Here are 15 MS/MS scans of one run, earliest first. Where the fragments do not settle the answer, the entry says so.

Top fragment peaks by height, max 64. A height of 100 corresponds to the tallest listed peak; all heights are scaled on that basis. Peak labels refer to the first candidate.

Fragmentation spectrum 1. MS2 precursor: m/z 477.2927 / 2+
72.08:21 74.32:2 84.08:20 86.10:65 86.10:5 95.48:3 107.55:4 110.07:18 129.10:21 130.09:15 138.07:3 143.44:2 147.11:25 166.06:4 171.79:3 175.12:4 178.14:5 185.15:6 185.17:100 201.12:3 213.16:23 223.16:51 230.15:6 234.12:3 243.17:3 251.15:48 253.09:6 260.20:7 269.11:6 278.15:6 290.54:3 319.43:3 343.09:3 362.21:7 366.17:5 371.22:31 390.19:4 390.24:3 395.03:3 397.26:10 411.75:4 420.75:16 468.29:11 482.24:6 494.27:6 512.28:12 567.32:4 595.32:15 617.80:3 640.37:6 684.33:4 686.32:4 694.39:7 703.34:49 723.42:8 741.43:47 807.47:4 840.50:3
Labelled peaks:
y1 147.11
y2 260.20
y3 397.26
y4 512.28
y5 640.37
y6 741.43
y6++ 371.22
y7 840.50
y7++ 420.75
b2 213.16
b6 694.39
b7 807.47
y1-H2O 129.10
y1-NH3 130.09
y2-NH3 243.17
y4-H2O 494.27
y6-H2O 723.42
y6-H2O++ 362.21
y7-H2O++ 411.75
a2 185.17
parent-H2O++ 468.29
int(VT) 201.12
int(HI-CO) 223.16
int(TK) 230.15
int(HI) 251.15
int(DH) 253.09
int(TKDH) 482.24
Imm-V 72.08
Imm-K-NH3 84.08
Imm-L/I 86.10
Imm-H 110.07
Plausible peptides:
1. LVTKDHIK, 95%
PTMs: none | Error: +0.3 ppm | Cleavages seen: 7 of 7 | Precursor neutral mass: 952.571 Da

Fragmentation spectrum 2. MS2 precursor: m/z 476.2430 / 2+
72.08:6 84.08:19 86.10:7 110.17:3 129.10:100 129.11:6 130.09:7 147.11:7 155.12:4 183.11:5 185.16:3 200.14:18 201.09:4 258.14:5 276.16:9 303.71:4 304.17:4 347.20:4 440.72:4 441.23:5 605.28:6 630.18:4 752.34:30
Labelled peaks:
y1 147.11
y2 276.16
y5 605.28
y6 752.34
y7++ 440.72
b2 200.14
b3 347.20
y1-H2O 129.10
y1-NH3 130.09
y2-H2O 258.14
b2-NH3 183.11
Imm-K-NH3 84.08
y7++ isotope 441.23
Plausible peptides:
1. AKFEAEEK, 90%
PTMs: none | Error: +0.6 ppm | Cleavages seen: 5 of 7 | Precursor neutral mass: 950.471 Da

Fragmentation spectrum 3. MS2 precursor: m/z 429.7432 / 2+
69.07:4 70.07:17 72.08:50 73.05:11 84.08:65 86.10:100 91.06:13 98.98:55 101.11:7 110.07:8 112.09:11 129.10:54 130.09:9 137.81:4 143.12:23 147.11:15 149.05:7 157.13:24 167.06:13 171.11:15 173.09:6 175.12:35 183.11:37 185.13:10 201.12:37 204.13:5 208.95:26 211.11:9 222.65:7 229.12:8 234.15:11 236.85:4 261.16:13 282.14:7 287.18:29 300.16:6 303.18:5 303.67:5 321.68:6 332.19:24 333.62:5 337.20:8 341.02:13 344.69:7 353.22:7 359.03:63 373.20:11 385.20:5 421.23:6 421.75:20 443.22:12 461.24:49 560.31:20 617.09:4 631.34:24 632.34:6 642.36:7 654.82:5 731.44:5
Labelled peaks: none made
Plausible peptides: no confident match
Precursor neutral mass: 857.472 Da

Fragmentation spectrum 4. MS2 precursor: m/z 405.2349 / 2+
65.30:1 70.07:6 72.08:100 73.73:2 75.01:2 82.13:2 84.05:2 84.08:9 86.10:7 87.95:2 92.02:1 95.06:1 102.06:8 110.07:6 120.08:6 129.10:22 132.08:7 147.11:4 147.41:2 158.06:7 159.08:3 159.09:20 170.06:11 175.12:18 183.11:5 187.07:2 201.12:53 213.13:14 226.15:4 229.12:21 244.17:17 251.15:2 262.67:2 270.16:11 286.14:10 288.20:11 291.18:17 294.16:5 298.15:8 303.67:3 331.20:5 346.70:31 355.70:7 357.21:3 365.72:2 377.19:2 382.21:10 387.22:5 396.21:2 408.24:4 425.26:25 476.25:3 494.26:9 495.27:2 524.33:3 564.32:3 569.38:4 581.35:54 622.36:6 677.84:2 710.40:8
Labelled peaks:
y1 175.12
y2 288.20
y3 425.26
y4 524.33
y4++ 262.67
y5 581.35
y5++ 291.18
y6 710.40
y6++ 355.70
b2 229.12
b3 286.14
y3-NH3 408.24
y5-NH3 564.32
y6-H2O++ 346.70
a2 201.12
int(EG-CO) 159.08
int(EG) 187.07
int(HL) 251.15
int(GVH) 294.16
Imm-V 72.08
Imm-E-H2O 84.05
Imm-L/I 86.10
Imm-E 102.06
Imm-H 110.07
Plausible peptides:
1. VEGVHLR, 90%
PTMs: none | Error: -0.4 ppm | Cleavages seen: 6 of 6 | Precursor neutral mass: 808.455 Da

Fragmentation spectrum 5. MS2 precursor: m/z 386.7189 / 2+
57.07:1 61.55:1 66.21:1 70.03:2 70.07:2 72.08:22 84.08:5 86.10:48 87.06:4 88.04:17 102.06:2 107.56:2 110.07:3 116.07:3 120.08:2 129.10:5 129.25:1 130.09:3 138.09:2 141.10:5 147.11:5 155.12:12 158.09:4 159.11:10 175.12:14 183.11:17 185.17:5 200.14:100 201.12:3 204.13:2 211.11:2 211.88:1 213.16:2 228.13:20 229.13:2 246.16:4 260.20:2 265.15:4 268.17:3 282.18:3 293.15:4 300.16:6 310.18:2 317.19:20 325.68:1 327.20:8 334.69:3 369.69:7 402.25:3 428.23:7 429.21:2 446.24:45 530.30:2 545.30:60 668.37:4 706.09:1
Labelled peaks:
y1 175.12
y2 246.16
y3 317.19
y4 446.24
y5 545.30
b2 228.13
b3 327.20
y1-NH3 158.09
y2-NH3 229.13
y4-H2O 428.23
b2-NH3 211.11
b3-NH3 310.18
a1 87.06
a2 200.14
int(LV-CO) 185.17
int(LV) 213.16
Imm-V 72.08
Imm-L/I 86.10
Imm-E 102.06
Plausible peptides:
1. NLVEAAR, 85%
2. other, 15%
PTMs: none | Error: -0.8 ppm | Cleavages seen: 5 of 6 | Precursor neutral mass: 771.423 Da

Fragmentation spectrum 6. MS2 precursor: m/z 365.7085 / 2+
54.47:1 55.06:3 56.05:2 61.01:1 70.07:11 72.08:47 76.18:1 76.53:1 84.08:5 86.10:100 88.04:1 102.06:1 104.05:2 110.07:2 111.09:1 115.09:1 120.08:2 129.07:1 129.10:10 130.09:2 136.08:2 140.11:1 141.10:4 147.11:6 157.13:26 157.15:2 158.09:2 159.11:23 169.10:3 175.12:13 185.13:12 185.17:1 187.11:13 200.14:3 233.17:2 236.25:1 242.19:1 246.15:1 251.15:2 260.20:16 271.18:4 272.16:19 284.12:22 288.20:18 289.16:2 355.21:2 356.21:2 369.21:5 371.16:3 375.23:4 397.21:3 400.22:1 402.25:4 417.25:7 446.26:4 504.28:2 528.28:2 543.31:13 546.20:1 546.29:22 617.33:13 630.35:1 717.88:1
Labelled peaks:
y1 147.11
y5 546.29
y6 617.33
b2 185.13
b3 272.16
b4 369.21
y1-H2O 129.10
y1-NH3 130.09
y5-H2O 528.28
a2 157.13
Imm-P 70.07
Imm-K-NH3 84.08
Imm-L/I 86.10
Plausible peptides:
1. LASPNTK, 50%
2. other, 50%
Precursor neutral mass: 729.402 Da

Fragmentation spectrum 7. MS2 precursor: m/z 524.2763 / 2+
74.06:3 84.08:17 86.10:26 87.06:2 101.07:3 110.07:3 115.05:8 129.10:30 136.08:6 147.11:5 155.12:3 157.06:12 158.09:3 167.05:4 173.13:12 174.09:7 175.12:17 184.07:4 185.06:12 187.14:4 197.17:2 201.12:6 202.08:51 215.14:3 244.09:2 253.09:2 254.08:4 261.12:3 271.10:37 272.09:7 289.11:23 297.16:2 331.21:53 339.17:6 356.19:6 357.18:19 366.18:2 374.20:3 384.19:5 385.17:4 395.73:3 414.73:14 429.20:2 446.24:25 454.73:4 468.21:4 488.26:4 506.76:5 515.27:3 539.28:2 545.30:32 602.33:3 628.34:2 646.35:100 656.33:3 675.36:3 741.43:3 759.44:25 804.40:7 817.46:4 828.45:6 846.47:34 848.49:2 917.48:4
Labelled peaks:
y1 175.12
y3 331.21
y4 446.24
y5 545.30
y6 646.35
y7 759.44
y8 846.47
b2 202.08
b3 289.11
y1-NH3 158.09
y6-H2O 628.34
y7-H2O 741.43
y8-H2O 828.45
y8-H2O++ 414.73
b2-H2O 184.07
b2-NH3 185.06
b3-H2O 271.10
b3-NH3 272.09
b4-H2O 384.19
b4-NH3 385.17
a2 174.09
a3 261.12
parent-H2O++ 515.27
int(SL-CO) 173.13
int(LT-CO) 187.14
int(SL) 201.12
int(LT) 215.14
Imm-T 74.06
Imm-L/I 86.10
Imm-N 87.06
Plausible peptides:
1. SNSLTVDGVR, 99%
PTMs: none | Error: +2.3 ppm | Cleavages seen: 7 of 9 | Precursor neutral mass: 1046.538 Da

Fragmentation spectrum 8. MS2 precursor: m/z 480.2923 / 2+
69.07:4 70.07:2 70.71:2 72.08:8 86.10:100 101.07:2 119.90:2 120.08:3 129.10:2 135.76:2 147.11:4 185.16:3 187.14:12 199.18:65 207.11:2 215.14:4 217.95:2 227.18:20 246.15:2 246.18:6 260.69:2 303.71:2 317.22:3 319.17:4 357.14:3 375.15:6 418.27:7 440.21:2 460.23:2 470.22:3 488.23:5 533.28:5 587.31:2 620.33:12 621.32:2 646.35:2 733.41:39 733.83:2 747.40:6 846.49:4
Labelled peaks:
y1 147.11
y2 246.18
y3 317.22
y4 418.27
y6 620.33
y7 733.41
y8 846.49
b2 227.18
y1-H2O 129.10
a2 199.18
int(SDTA) 375.15
Imm-V 72.08
Imm-L/I 86.10
Plausible peptides:
1. IILSDTAVK, 95%
PTMs: none | Error: +0.2 ppm | Cleavages seen: 7 of 8 | Precursor neutral mass: 958.570 Da

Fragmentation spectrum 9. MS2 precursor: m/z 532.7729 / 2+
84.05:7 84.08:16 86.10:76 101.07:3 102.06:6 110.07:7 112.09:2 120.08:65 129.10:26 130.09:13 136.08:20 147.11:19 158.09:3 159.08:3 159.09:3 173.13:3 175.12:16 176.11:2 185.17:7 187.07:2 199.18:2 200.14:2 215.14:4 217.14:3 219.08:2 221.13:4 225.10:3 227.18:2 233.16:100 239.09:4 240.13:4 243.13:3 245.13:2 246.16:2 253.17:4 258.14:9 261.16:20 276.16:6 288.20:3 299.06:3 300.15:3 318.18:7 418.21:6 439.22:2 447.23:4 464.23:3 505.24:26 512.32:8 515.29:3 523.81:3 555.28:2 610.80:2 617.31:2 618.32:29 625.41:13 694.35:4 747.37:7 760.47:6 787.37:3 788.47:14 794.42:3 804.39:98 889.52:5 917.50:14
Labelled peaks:
y1 175.12
y4 418.21
y5 505.24
y6 618.32
y7 747.37
y8 804.39
b2 261.16
b3 318.18
b4 447.23
y1-NH3 158.09
y8-NH3 787.37
a2 233.16
int(GE-CO) 159.08
int(GE) 187.07
int(EL-CO) 215.14
int(LSG-H2O) 240.13
int(EL) 243.13
int(LSG) 258.14
int(IGE) 300.15
Imm-E-H2O 84.05
Imm-L/I 86.10
Imm-E 102.06
Imm-R-NH3 112.09
Imm-F 120.08
Plausible peptides:
1. FIGELSGGER, 90%
PTMs: none | Error: +1.3 ppm | Cleavages seen: 6 of 9 | Precursor neutral mass: 1063.531 Da

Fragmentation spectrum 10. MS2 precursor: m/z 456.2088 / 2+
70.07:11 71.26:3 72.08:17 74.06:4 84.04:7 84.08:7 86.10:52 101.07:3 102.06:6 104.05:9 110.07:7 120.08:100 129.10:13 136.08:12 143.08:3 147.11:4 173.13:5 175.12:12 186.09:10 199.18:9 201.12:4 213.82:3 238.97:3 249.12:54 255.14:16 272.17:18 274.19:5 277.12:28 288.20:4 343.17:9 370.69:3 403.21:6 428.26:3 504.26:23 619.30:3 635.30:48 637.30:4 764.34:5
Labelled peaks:
y1 175.12
y2 272.17
y3 403.21
y4 504.26
y5 635.30
y6 764.34
b2 277.12
y2-NH3 255.14
a2 249.12
Imm-P 70.07
Imm-T 74.06
Imm-E-H2O 84.04
Imm-E 102.06
Imm-M 104.05
Imm-F 120.08
Plausible peptides:
1. FEMTMPR, 98%
PTMs: none | Error: -1.1 ppm | Cleavages seen: 6 of 6 | Precursor neutral mass: 910.403 Da

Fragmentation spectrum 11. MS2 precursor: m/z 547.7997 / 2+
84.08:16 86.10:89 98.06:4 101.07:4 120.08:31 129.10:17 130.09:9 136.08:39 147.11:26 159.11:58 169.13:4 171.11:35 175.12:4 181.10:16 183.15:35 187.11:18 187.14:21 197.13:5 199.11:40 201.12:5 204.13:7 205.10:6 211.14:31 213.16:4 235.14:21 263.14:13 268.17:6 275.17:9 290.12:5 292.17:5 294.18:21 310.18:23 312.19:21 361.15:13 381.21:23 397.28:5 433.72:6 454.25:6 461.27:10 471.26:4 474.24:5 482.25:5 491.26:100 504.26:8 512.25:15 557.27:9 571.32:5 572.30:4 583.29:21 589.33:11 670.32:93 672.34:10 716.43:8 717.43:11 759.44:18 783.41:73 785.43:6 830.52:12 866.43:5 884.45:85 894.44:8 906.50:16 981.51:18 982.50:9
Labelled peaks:
y1 147.11
y2 310.18
y3 381.21
y4 512.25
y5 583.29
y6 670.32
y7 783.41
y8 884.45
y9 981.51
y9++ 491.26
b2 211.14
b3 312.19
b8 785.43
y1-H2O 129.10
y1-NH3 130.09
y2-H2O 292.17
y8-H2O 866.43
y8-H2O++ 433.72
y9-H2O++ 482.25
b3-H2O 294.18
a2 183.15
int(PT-CO) 171.11
int(PT-H2O) 181.10
int(PT) 199.11
int(IS) 201.12
int(SAM) 290.12
int(SAMA) 361.15
Imm-K-NH3 84.08
Imm-L/I 86.10
Imm-Y 136.08
Plausible peptides:
1. LPTISAMAYK, 99%
PTMs: none | Error: +0.6 ppm | Cleavages seen: 9 of 9 | Precursor neutral mass: 1093.585 Da

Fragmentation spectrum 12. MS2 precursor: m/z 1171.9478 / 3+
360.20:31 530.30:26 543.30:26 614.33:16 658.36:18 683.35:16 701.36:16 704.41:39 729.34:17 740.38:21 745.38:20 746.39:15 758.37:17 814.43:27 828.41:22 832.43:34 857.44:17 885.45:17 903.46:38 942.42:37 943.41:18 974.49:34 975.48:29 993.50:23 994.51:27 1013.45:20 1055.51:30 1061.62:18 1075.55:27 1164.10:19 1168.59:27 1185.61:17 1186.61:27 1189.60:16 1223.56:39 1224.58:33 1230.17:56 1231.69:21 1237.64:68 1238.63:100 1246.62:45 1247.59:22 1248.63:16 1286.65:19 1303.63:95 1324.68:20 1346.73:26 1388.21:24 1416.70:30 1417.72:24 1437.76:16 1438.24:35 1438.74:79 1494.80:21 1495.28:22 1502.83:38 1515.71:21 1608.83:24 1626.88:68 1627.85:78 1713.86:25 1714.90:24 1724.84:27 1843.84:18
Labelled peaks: none made
Plausible peptides: unknown
Precursor neutral mass: 3512.822 Da

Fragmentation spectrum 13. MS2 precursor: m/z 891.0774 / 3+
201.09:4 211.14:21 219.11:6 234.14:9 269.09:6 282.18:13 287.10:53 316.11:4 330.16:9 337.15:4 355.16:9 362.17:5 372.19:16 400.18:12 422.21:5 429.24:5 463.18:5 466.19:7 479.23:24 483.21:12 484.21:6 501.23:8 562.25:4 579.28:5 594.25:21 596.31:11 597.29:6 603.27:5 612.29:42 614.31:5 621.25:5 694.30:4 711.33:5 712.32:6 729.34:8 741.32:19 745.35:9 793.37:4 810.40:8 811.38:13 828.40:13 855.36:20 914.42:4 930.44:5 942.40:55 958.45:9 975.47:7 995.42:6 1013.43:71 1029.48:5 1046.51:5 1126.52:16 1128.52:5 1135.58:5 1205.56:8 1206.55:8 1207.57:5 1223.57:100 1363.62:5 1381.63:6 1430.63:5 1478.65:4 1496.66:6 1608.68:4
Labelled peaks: none made
Plausible peptides: no reliable match
Precursor neutral mass: 2670.210 Da

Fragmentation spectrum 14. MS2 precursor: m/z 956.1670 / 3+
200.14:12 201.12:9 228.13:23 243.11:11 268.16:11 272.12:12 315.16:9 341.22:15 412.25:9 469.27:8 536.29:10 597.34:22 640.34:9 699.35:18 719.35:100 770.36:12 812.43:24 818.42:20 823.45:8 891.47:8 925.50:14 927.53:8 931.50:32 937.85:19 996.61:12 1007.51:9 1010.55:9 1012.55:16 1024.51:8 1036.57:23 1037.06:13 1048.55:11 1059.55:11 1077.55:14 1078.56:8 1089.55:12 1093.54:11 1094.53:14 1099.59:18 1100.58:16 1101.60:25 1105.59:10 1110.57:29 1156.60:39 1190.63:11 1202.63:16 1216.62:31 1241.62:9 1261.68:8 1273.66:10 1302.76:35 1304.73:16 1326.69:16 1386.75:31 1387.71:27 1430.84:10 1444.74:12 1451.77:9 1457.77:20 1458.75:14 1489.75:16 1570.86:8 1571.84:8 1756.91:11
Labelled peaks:
y4 536.29
y5 699.35
y6 812.43
y7 925.50
y8 1012.55
y9 1099.59
y10 1156.60
y12 1326.69
y13 1489.75
y16 1756.91
b2 243.11
b7 770.36
b10 1110.57
y14-NH3 1571.84
b10-NH3 1093.54
int(GIG) 228.13
int(IGP) 268.16
int(GIGS) 315.16
int(LNI) 341.22
b10-NH3 isotope 1094.53
Plausible peptides:
1. NQIGPMELNIPAVYGIGSSLLYFVDR, 90%
PTMs: none | Error: +2.0 ppm | Cleavages seen: 12 of 25 | Precursor neutral mass: 2865.479 Da

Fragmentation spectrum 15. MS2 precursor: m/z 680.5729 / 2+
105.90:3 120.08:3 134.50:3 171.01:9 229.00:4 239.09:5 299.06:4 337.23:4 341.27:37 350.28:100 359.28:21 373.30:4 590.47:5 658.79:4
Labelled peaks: none made
Plausible peptides: none found
Precursor neutral mass: 1359.131 Da

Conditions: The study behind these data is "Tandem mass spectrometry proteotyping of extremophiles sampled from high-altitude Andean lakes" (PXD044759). Environmental isolates cultivated from high-altitude Andean lakes were identified by tandem mass spectrometry proteotyping and compared with 16S rRNA gene sequencing. This dataset holds the shotgun proteome of isolate SS13, a potential new genus related to Chromatiaceae/Alteromonadaceae, searched against a Rheinheimera pan-proteome and its own genome-derived database. Sample conditions: organism: unclassified Chromatiaceae bacterium; strain: isolate SS13; material: cells. Digestion enzyme: trypsin. MS instrument: Q Exactive HF.